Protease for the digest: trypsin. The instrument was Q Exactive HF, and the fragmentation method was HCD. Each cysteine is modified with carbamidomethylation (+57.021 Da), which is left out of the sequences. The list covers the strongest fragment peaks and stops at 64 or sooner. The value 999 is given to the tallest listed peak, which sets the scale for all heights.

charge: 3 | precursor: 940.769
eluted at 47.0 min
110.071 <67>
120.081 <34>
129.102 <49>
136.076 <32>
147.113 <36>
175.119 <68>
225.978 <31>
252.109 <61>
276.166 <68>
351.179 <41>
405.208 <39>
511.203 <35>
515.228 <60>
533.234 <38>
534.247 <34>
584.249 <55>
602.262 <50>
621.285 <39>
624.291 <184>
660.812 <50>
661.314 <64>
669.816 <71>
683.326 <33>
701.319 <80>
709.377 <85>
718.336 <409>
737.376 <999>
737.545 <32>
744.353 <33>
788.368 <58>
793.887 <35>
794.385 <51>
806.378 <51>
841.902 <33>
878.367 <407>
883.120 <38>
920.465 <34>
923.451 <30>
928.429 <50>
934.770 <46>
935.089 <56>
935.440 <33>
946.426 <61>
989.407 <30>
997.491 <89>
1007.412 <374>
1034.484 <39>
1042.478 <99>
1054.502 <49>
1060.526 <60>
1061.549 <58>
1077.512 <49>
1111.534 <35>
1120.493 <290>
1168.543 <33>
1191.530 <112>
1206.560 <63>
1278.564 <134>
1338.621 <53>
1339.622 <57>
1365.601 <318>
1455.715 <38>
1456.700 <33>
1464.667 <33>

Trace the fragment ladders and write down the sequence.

The precursor at m/z 940.769, charge 3+, has a neutral mass of 2819.285 Da.

y ladder from the C-terminus, baseline water + proton = 19.018:
y1 175.119: +156.101 = R
y2 276.166: +101.047 = T
y3 405.208: +129.042 = E
y4 534.247: +129.039 = E
y5 621.285: +87.038 = S
y6 718.336: +97.051 = P
y7 878.367: +160.031 = C(+57.02)
y8 1007.412: +129.045 = E
y9 1120.493: +113.081 = L/I
y10 1191.530: +71.037 = A
y11 1278.564: +87.034 = S
y12 1365.601: +87.037 = S
y13 1464.667: +99.066 = V
Gap between the last y ion and the whole peptide (MH+): 1355.63 = a gap (residues unknown)

b ions in order from the N-terminus, measured from a proton (1.007):
b2 252.109: +251.102 = a gap that could be H + N
b3 351.179: +99.070 = V
b4 511.203: +160.024 = C(+57.02)
b5 624.291: +113.088 = L/I
b6 737.376: +113.085 = L/I
b8 997.491: +260.115 = a gap that could be L/I + M(+15.99), or P + Y
b9 1054.502: +57.011 = G
b10 1111.534: +57.032 = G
b11 1168.543: +57.009 = G

Joining the ladders at b 1168.543 and y 1464.667: 188.09 = a gap that could be S + T

Together the steps give [251.102]VCLL[260.115]GGG[188.09]VSSALECPSEETR, with each open stretch written as its mass. Mass does not tell L from I, so L stands for either.

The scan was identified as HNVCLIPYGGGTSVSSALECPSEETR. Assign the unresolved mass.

251.102 = HN (calculated 251.102)
260.115 = PY (calculated 260.116)
188.09 = TS (calculated 188.080)
Peptide mass: 2819.285 Da (calculated).

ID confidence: high, 99%
Identified fragments:
110.071,immonium H
136.076,immonium Y
175.119,y1
252.109,b2
276.166,y2
351.179,b3
405.208,y3
511.203,b4
533.234,int PYGGGT
534.247,y4
621.285,y5
624.291,b5
669.816,b13-H2O²⁺
709.377,a6
718.336,y6
737.376,b6
806.378,b16-H2O²⁺
841.902,b17-H2O²⁺
878.367,y7
934.770,precursor-H2O³⁺
935.089,precursor-NH3³⁺
989.407,y8-H2O
997.491,b8
1007.412,y8
1054.502,b9
1111.534,b10
1120.493,y9
1168.543,b11
1191.530,y10
1278.564,y11
1338.621,b13-H2O
1339.622,b13-NH3
1365.601,y12
1455.715,b14
1464.667,y13